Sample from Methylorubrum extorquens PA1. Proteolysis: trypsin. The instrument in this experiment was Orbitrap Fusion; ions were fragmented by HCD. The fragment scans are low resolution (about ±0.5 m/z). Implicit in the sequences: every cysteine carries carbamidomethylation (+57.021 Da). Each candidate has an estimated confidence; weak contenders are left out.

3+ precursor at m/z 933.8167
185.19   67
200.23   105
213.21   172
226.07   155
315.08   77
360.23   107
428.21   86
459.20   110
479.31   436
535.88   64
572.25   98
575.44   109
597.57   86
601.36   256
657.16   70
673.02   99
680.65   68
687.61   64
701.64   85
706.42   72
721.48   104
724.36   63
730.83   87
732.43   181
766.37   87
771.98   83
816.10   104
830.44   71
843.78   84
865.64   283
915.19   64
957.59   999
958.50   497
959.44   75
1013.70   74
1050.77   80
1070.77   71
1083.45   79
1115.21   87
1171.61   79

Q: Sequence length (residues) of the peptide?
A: The peptide is 24 residues long.

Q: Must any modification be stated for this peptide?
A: The answer is no.

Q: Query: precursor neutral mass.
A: 2798.428 Da, i.e. (m/z − 1.00728) × 3.

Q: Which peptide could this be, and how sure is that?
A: VLFVLENFCHTVAQALPQMPSLER (confidence 99%)

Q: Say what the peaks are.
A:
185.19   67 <a2>
200.23   105 <unknown>
213.21   172 <b2>
226.07   155 <unknown>
315.08   77 <unknown>
360.23   107 <b3>
428.21   86 <unknown>
459.20   110 <b4>
479.31   436 <y8^2+>
535.88   64 <y9^2+>
572.25   98 <b5>
575.44   109 <unknown>
597.57   86 <unknown>
601.36   256 <y5>
657.16   70 <unknown>
673.02   99 <unknown>
680.65   68 <unknown>
687.61   64 <unknown>
701.64   85 <b6>
706.42   72 <unknown>
721.48   104 <b12-H2O^2+>
724.36   63 <unknown>
730.83   87 <b12^2+>
732.43   181 <y6>
766.37   87 <b13^2+>
771.98   83 <unknown>
816.10   104 <unknown>
830.44   71 <unknown>
843.78   84 <unknown>
865.64   283 <b15^2+>
915.19   64 <unknown>
957.59   999 <y8>
958.50   497 <y8 iso1>
959.44   75 <unknown>
1013.70   74 <unknown>
1050.77   80 <unknown>
1070.77   71 <y9>
1083.45   79 <unknown>
1115.21   87 <unknown>
1171.61   79 <unknown>

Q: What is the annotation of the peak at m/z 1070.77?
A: m/z 1070.77 corresponds to y9, i.e. the last 9 residues (LPQMPSLER), charge 1+.

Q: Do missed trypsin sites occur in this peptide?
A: No.